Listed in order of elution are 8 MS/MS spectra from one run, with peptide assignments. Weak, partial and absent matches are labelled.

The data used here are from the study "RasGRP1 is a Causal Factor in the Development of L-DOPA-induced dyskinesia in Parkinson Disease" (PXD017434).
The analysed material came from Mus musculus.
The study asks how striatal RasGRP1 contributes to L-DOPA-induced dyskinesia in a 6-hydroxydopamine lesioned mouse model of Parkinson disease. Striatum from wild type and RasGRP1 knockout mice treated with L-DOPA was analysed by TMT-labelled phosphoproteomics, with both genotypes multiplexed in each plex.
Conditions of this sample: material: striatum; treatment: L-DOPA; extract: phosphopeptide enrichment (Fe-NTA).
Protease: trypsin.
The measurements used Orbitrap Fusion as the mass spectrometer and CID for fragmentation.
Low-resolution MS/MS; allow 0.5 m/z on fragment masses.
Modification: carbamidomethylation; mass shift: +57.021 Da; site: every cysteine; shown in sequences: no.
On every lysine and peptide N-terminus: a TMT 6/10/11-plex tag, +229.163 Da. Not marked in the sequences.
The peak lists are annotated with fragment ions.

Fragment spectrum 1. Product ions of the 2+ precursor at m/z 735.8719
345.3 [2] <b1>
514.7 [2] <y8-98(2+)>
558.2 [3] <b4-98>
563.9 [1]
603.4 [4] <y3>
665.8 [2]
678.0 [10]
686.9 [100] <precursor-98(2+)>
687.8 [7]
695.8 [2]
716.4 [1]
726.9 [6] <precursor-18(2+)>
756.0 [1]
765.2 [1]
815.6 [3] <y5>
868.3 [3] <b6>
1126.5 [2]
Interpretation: DSGS(+79.97)PDKAR (70%); else DS(+79.97)GSPDKAR (20%)
The peaks do not settle the modification site.

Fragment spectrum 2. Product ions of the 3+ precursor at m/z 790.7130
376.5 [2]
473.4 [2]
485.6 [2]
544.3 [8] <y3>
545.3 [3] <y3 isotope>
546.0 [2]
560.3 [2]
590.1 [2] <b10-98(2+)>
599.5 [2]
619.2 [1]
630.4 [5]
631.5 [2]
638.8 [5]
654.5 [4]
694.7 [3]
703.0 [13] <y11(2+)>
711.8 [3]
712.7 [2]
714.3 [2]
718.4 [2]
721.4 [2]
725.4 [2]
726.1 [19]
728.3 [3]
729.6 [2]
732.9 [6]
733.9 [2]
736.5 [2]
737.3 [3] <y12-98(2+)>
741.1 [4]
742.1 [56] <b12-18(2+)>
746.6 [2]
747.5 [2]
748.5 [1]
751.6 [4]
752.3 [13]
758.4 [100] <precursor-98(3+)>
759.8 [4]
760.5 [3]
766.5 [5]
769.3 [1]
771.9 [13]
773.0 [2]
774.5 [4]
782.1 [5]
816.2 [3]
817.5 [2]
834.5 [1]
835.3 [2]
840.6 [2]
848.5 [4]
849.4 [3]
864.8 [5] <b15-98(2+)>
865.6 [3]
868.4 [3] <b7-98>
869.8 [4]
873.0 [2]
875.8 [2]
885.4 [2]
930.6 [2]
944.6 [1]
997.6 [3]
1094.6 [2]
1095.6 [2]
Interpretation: ENSAAPS(+79.97)PGRPQSAS(+79.97)PAK (90%); else ENSAAPS(+79.97)PGRPQS(+79.97)ASPAK (5%)
The peaks do not settle the modification site.
Matched intensity: 52% | Order not shown by the fragments: E1-S7, P8-S15, P16-K18

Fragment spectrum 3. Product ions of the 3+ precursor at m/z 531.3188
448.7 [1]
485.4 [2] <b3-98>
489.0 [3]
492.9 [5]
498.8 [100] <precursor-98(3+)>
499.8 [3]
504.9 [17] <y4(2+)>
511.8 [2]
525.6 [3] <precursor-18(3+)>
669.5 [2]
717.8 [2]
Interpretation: VS(+79.97)SIYKK (40%); else VSS(+79.97)IYKK (35%); else VSSIY(+79.97)KK (10%); else none of these (15%)
The peaks do not settle the modification site.

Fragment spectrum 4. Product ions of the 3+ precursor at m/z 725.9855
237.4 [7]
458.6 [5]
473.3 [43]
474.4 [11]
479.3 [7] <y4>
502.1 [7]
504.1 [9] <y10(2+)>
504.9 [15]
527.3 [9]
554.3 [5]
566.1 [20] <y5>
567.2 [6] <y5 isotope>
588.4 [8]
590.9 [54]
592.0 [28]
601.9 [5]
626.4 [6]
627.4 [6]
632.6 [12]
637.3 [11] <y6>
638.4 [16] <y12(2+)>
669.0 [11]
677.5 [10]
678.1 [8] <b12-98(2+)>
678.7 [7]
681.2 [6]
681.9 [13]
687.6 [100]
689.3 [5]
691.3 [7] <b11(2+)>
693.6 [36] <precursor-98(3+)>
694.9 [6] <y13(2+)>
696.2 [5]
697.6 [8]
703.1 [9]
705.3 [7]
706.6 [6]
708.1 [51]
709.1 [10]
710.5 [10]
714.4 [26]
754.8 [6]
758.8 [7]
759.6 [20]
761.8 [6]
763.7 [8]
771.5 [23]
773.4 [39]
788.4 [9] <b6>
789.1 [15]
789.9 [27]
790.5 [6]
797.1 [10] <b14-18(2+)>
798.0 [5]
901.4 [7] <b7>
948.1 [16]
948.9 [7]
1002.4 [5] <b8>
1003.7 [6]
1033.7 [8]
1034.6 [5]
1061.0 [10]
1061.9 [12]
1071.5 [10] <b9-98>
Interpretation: DLTGGDLTS(+79.97)PDASASSCGR (90%); else DLTGGDLTSPDAS(+79.97)ASSCGR (5%)
The peaks do not settle the modification site.
Matched intensity: 19% | Order not shown by the fragments: D1-D6, P10-D11, A12-S13, S16-R19

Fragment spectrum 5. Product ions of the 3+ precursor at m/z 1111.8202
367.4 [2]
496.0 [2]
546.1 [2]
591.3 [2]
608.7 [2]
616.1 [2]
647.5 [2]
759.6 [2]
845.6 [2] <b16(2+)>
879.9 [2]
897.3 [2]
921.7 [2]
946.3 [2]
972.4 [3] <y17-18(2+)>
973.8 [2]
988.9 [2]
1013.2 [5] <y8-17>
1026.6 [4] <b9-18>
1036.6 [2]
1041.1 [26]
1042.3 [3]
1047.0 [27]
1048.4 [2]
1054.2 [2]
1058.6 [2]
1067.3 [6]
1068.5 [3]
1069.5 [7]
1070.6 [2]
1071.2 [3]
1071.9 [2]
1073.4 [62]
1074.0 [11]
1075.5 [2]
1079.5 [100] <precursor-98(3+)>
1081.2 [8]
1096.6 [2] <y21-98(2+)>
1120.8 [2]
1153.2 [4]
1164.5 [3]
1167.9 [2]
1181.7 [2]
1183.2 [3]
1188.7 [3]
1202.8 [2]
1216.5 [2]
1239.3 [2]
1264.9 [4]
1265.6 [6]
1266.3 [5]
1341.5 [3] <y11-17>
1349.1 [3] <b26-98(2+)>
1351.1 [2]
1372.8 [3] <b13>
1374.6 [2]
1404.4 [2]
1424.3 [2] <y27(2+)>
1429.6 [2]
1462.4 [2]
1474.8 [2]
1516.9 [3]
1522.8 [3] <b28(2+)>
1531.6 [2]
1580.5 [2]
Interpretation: AEGATLSNATGAVESTSQAGDRGS(+79.97)VS(+79.97)SYDR (10%); else AEGATLSNATGAVESTS(+79.97)QAGDRGSVS(+79.97)SYDR (5%); else AEGATLSNATGAVESTS(+79.97)QAGDRGSVSS(+79.97)YDR (5%); else AEGATLSNATGAVESTSQAGDRGS(+79.97)VSS(+79.97)YDR (5%); else none of these (75%)
The peaks do not settle the modification site.

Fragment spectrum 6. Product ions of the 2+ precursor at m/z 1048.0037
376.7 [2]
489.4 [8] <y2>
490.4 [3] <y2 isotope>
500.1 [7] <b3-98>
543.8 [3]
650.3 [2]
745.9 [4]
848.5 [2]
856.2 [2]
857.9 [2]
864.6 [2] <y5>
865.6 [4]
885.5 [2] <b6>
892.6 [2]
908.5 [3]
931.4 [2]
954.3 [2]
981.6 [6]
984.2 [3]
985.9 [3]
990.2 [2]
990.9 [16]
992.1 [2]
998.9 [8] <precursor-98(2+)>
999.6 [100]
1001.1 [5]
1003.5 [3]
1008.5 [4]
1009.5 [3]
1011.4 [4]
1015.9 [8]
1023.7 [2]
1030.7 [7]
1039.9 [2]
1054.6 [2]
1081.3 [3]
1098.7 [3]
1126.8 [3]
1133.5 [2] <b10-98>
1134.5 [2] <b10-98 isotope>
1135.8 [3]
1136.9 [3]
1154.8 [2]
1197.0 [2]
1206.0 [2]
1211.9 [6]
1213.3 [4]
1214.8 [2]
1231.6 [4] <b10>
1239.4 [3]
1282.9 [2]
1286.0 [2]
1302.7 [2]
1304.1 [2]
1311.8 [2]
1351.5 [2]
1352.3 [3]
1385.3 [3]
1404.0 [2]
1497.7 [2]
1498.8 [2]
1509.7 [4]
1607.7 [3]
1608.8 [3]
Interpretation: SNS(+79.97)SEASSGDFLDLK (45%); else S(+79.97)NSSEASSGDFLDLK (35%); else SNSS(+79.97)EASSGDFLDLK (5%); else none of these (15%)
The peaks do not settle the modification site.

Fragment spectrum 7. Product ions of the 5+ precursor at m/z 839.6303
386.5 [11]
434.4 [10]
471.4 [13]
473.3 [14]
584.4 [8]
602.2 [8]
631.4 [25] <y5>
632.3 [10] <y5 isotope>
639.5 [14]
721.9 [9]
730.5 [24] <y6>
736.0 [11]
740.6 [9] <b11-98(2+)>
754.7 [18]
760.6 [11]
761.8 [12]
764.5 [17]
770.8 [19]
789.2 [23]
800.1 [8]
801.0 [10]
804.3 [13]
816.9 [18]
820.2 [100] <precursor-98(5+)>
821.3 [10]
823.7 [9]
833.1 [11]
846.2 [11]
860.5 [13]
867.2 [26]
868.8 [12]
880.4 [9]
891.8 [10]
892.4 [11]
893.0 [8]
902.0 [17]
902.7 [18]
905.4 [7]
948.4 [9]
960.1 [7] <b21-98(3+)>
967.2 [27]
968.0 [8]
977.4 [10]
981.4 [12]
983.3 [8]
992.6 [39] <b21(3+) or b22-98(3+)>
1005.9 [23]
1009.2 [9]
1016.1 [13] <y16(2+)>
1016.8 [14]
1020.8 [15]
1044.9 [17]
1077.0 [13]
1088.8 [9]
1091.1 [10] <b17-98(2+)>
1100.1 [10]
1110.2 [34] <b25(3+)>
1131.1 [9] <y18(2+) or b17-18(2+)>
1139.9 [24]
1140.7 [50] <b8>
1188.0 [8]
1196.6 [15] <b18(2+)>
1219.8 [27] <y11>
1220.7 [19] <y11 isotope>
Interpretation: GSYMEVEDNRS(+79.97)QVETEDLILKPGVVHVIDIDR (45%); else GS(+79.97)YMEVEDNRSQVETEDLILKPGVVHVIDIDR (30%); else GSY(+79.97)MEVEDNRSQVETEDLILKPGVVHVIDIDR (15%)
The peaks do not settle the modification site.

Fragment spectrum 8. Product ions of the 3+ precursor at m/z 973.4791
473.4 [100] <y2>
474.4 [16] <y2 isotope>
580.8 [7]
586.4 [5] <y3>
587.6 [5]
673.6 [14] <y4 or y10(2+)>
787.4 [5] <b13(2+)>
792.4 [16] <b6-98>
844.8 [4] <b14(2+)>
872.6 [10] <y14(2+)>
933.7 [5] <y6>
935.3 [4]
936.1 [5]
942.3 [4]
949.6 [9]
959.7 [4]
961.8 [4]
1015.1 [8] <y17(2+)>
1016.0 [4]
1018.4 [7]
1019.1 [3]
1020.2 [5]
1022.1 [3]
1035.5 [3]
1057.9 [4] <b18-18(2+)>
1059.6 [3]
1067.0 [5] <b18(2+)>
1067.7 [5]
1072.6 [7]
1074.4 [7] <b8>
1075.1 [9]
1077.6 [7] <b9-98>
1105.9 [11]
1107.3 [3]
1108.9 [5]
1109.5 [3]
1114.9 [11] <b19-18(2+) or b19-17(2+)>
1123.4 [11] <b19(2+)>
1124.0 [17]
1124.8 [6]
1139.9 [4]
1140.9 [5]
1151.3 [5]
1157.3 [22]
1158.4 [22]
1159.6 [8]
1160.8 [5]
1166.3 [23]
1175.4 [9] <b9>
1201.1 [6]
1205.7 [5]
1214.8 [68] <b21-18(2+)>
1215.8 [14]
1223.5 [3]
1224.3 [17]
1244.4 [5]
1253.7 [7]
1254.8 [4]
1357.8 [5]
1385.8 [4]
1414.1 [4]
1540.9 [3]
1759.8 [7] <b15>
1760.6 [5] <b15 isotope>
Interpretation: SAPS(+79.97)S(+79.97)APSTPLSTDAPEFLSIPK (40%); else S(+79.97)APSS(+79.97)APSTPLSTDAPEFLSIPK (25%); else S(+79.97)APS(+79.97)SAPSTPLSTDAPEFLSIPK (15%); else none of these (20%)
The peaks do not settle the modification site.